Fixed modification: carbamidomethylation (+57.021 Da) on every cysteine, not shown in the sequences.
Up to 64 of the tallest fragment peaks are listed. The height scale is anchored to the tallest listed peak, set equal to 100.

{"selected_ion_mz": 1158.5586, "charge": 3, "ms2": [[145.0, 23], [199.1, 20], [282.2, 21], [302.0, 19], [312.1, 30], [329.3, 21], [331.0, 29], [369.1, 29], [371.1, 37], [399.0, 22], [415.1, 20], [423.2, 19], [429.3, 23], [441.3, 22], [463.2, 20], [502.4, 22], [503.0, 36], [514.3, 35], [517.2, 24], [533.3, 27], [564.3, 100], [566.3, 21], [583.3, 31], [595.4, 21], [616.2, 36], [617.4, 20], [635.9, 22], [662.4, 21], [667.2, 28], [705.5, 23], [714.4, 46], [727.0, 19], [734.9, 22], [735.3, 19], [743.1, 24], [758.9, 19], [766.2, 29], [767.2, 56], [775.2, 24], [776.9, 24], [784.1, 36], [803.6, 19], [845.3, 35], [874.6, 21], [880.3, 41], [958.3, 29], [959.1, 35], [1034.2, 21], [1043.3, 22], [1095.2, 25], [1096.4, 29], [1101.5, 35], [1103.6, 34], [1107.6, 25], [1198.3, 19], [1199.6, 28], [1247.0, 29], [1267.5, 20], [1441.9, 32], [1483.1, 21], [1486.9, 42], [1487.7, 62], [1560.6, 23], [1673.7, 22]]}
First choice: TAESISPAILFIDELDKAFAGSTGSADSDGGTSSR
Match confidence: 0.90
Chemical formula: C147H233N39O58 | Calculated monoisotopic mass: 3472.6482 Da | Error: +1.7 ppm | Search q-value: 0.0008 | Protein's organism: Trichodesmium erythraeum
Fragment assignments:
- y(6)+, 564.3
- y(8)+, 766.2
- y(9)++, 441.3
- y(12)+, 1096.4
- y(19)++, 880.3
- y(30)++, 1486.9
- y(33)+++, 1101.5
- b(3)+, 302.0
- b(5)+, 502.4
- b(14)+, 1487.7
- b(18)++, 958.3
- y(14)-NH3+, 1267.5
- b(4)-H2O+, 371.1
- a(2)+, 145.0

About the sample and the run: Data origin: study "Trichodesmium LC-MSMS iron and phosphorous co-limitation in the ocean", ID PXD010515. Organism of origin: Trichodesmium erythraeum IMS101. Sample details: strain: IMS101. Digestion: trypsin. The mass spectrometer used for acquisition was Orbitrap Fusion. Low-resolution MS/MS; allow 0.5 m/z on fragment masses.